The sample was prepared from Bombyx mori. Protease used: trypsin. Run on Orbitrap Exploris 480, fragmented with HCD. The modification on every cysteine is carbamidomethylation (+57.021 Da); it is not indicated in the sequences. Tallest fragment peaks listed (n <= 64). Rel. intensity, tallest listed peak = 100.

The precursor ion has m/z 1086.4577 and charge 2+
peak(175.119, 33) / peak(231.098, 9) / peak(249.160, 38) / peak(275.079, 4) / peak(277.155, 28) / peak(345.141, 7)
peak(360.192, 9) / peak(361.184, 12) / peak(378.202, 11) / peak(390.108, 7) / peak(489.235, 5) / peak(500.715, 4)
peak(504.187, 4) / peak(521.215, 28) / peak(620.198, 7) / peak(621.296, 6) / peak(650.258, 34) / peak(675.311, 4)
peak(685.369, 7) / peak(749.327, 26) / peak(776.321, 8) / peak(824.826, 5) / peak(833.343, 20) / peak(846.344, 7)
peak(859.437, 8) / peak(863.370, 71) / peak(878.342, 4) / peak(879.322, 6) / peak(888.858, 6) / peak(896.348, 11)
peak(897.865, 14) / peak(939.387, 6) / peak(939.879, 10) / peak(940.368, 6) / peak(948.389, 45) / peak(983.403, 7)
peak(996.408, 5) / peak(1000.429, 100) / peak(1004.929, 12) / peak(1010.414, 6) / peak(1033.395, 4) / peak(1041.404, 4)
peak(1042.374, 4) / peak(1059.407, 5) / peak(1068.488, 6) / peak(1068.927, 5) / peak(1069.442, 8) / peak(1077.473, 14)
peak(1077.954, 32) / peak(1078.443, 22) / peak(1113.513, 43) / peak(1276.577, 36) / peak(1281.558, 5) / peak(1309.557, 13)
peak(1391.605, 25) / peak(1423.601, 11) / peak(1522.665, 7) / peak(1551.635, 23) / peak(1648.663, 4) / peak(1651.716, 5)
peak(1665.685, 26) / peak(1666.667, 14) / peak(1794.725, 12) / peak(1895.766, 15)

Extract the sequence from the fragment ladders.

The precursor at m/z 1086.4577 with charge 2+ has a neutral mass of 2170.901 Da.

y ladder, starting at 19.018 for water plus a proton, read from the C-terminus:
y1 175.119: +156.101 = R
y? 361.184: +186.065 = possibly W, or A + D, or E + G
y? 521.215: +160.031 = C(+57.02)
y? 650.258: +129.043 = E
y? 749.327: +99.069 = V
y? 863.370: +114.043 = N
y? 1000.429: +137.059 = H
y? 1113.513: +113.084 = L/I
y? 1276.577: +163.064 = Y
y? 1391.605: +115.028 = D
y? 1551.635: +160.030 = C(+57.02)
y? 1665.685: +114.050 = N
y? 1794.725: +129.040 = E
y? 1895.766: +101.041 = T
From the last y ion up to MH+: 276.14 = possibly L/I + Y

The b ladder begins at 1.007 (a proton) and is read from the N-terminus:
b2 277.155: +276.148 = possibly L/I + Y
b3 378.202: +101.047 = T
b? 896.348: +518.146 = unidentified residues
b? 1059.407: +163.059 = Y
b? 1309.557: +250.150 = possibly H + L/I
b? 1423.601: +114.044 = N
b? 1522.665: +99.064 = V
b? 1651.716: +129.051 = E

Result: (276.148 Da)TENCDYLHNVEC(186.065 Da)R, incomplete where a mass is shown. L is written for L/I.

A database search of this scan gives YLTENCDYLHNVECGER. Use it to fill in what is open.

Gap 276.148 -> YL (276.147)
Gap 186.065 -> GE (186.064)
Peptide mass: 2170.905 Da (calculated).

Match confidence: very high
Matched peaks: 175.119 is y1, 231.098 is int TE, 249.160 is a2, 275.079 is int NC, 277.155 is b2, 345.141 is int TEN, 360.192 is b3-H2O, 361.184 is y3, 378.202 is b3, 390.108 is int NCD, 489.235 is b4-H2O, 500.715 is y8 2+, 504.187 is y4-NH3, 521.215 is y4, 650.258 is y5, 749.327 is y6, 776.321 is y12 2+, 824.826 is y13-NH3 2+, 833.343 is y13 2+, 846.344 is y7-NH3, 863.370 is y7, 878.342 is b7-H2O, 879.322 is b7-NH3, 888.858 is y14-H2O 2+, 896.348 is b7, 897.865 is y14 2+, 939.387 is y15-H2O 2+, 939.879 is y15-NH3 2+, 948.389 is y15 2+, 983.403 is y8-NH3, 996.408 is y16-NH3 2+, 1000.429 is y8, 1004.929 is y16 2+, 1041.404 is b8-H2O, 1059.407 is b8, 1077.954 is precursor-NH3 2+, 1113.513 is y9, 1276.577 is y10, 1281.558 is a10, 1309.557 is b10, 1391.605 is y11, 1423.601 is b11, 1522.665 is b12, 1551.635 is y12, 1648.663 is y13-NH3, 1651.716 is b13, 1665.685 is y13, 1794.725 is y14, 1895.766 is y15